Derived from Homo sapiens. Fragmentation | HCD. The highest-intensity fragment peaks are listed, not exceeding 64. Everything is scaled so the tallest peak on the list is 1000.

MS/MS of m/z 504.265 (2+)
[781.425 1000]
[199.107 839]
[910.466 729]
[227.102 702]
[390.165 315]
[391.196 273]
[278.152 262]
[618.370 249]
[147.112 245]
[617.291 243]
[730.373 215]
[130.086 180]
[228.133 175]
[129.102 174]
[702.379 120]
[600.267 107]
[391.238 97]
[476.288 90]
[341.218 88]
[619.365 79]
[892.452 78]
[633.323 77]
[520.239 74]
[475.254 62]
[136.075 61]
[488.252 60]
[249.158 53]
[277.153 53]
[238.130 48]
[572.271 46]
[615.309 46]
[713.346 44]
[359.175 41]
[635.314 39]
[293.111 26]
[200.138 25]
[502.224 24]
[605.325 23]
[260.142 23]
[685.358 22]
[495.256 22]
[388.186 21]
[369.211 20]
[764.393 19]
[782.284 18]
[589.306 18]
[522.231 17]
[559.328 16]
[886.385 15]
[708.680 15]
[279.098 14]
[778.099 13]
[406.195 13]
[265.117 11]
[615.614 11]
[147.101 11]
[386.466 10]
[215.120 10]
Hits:
1) PEYINLMK (confidence 0.99)
Modifications: none
Molecular formula: C46H74N10O13S
Monoisotopic mass: 1006.5158 Da
Backbone bonds with an ion: 6 of 7
Assigned peaks:
- y1-18, 129.102
- y1-17, 130.086
- imm Y, 136.075
- y1, 147.112
- a2, 199.107
- internal IN-28, 200.138
- b2, 227.102
- internal IN, 228.133
- internal YI-28, 249.158
- y2-18, 260.142
- internal EY-28, 265.117
- internal YI, 277.153
- y2, 278.152
- internal EY, 293.111
- internal INL, 341.218
- internal NLM, 359.175
- internal EYI-18, 388.186
- b3, 390.165
- internal YIN, 391.196
- y3, 391.238
- internal EYI, 406.195
- y4-17, 488.252
- precursor-18(2+), 495.256
- internal EYIN, 520.239
- b5-17, 600.267
- b5, 617.291
- a6, 702.379
- b6-17, 713.346
- b6, 730.373
- y6-17, 764.393
- y6, 781.425
- y7-18, 892.452
- y7, 910.466